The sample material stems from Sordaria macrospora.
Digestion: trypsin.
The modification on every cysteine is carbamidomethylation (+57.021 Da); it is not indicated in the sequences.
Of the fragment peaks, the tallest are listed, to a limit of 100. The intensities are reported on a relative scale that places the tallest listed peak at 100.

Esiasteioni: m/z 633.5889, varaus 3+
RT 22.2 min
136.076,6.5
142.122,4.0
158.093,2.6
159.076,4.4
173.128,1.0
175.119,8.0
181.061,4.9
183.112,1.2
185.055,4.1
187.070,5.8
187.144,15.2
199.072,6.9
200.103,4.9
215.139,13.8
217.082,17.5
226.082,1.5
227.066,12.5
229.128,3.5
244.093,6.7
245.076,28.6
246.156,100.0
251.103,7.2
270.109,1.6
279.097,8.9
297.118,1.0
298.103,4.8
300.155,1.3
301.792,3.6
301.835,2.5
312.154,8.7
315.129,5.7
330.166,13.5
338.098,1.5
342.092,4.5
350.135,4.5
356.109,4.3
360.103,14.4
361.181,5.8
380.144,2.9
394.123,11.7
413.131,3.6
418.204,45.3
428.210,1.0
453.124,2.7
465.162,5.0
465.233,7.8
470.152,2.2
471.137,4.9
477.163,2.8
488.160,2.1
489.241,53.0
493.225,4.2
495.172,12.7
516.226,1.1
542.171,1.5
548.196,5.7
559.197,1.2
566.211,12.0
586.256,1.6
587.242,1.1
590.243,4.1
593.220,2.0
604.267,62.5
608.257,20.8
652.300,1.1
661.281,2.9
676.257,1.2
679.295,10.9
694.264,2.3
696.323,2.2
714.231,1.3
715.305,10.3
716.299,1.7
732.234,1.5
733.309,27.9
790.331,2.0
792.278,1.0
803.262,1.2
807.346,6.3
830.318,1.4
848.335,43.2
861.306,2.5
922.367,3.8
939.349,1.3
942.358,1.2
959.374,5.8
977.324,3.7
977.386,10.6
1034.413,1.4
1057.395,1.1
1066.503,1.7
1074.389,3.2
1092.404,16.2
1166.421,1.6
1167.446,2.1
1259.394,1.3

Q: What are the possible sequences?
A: ITDYDAQDEDEDAGDAR
ID confidence: almost certain, 99%

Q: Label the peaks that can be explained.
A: 136.076 immonium Y | 158.093 y1-NH3 | 159.076 int DA-CO | 175.119 y1 | 187.070 int DA | 187.144 a2 | 199.072 int TD-H2O | 200.103 int AQ | 215.139 b2 | 217.082 int TD | 227.066 int DE-H2O | 229.128 y2-NH3 | 244.093 int QD | 245.076 int DE | 246.156 y2 | 251.103 int DY-CO | 279.097 int DY | 312.154 b3-H2O | 315.129 int DAQ | 330.166 b3 | 342.092 int DED-H2O | 350.135 int YDA | 360.103 int DED | 361.181 y3 | 380.144 int TDY | 394.123 int DYD | 418.204 y4 | 465.162 int DYDA | 465.233 a4 | 488.160 int QDED | 489.241 y5 | 493.225 b4 | 495.172 int TDYD | 586.256 y6-H2O | 587.242 y6-NH3 | 590.243 b5-H2O | 604.267 y6 | 608.257 b5 | 661.281 b6-H2O | 679.295 b6 | 715.305 y7-H2O | 733.309 y7 | 790.331 b7-NH3 | 807.346 b7 | 830.318 y8-H2O | 848.335 y8 | 922.367 b8 | 959.374 y9-H2O | 977.386 y9 | 1074.389 y10-H2O | 1092.404 y10